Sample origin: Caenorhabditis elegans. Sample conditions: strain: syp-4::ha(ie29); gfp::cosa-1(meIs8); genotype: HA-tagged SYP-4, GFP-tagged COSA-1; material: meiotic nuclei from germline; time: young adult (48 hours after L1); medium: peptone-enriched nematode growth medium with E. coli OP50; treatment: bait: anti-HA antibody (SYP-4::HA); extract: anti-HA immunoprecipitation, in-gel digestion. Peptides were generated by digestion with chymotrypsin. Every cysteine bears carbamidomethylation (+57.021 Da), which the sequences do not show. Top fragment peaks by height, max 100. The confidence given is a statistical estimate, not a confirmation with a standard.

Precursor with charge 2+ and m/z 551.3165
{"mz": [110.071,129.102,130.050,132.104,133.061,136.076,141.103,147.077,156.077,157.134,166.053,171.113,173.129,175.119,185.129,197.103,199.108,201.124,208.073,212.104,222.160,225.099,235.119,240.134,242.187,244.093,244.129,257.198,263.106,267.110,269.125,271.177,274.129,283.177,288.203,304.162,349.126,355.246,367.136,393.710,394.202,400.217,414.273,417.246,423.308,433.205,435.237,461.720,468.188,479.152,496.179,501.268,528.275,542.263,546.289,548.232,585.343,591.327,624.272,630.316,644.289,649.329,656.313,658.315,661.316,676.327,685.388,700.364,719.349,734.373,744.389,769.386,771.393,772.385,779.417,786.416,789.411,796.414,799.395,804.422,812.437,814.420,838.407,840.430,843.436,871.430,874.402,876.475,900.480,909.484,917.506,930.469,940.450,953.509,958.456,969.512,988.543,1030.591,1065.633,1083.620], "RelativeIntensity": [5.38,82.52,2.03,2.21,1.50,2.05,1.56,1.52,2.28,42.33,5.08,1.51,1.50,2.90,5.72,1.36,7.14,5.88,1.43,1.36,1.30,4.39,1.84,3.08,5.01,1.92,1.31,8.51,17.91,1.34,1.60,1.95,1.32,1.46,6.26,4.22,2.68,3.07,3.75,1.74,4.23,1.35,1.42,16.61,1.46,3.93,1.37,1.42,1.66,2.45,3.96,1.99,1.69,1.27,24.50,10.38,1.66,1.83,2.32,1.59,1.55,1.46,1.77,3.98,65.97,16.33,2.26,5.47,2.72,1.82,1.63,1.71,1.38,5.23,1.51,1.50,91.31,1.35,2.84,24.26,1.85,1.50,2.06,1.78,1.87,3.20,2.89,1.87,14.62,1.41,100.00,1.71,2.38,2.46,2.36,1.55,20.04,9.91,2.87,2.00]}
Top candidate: AIKKDEERL - 0.99
Mods: none; Formula: C47H84N14O16; Precursor error: -0.5 ppm; Matched intensity: 55%; Protein: Spliceosome RNA helicase DDX39B homolog (hel-1, Q18212); Location: 149-157; Species: Caenorhabditis elegans; Neutral mass: 1100.618 Da; Specificity: one end was not made by the enzyme
Matched peaks:
mz,ion
132.104,y1
288.203,y2
417.246,y3
546.289,y4
661.316,y5
789.411,y6
917.506,y7
1030.591,y8
185.129,b2
685.388,b6
271.177,y2-NH3
400.217,y3-NH3
528.275,y4-H2O
644.289,y5-NH3
772.385,y6-NH3
900.480,y7-NH3
423.308,b4-H2O
796.414,b7-H2O
953.509,b8-NH3
157.134,a2
242.187,IK internal
244.129,KD internal
257.198,KK internal
501.268,KKDE internal